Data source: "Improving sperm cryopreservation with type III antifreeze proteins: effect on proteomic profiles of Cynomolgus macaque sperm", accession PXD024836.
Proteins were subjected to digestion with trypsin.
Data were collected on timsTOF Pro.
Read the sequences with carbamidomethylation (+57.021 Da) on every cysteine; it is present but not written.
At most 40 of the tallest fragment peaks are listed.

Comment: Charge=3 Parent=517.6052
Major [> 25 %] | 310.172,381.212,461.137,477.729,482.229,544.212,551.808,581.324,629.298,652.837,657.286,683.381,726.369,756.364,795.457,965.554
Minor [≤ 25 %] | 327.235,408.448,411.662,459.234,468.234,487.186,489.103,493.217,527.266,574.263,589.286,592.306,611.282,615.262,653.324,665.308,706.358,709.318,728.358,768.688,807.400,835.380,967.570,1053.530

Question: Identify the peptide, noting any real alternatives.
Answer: VFSDHGLLTTVAYK
How sure: 99%
Alternatives: none

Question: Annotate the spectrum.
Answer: y2 = 310.172; y3 = 381.212; internal-FSDH = 487.186; b10-H2O²⁺ = 527.266; y10²⁺ = 551.808; y5 = 581.324; y12²⁺ = 652.837; y13²⁺ = 726.369; a7 = 728.358; b7 = 756.364; y7 = 795.457; y9 = 965.554; b10-H2O = 1053.530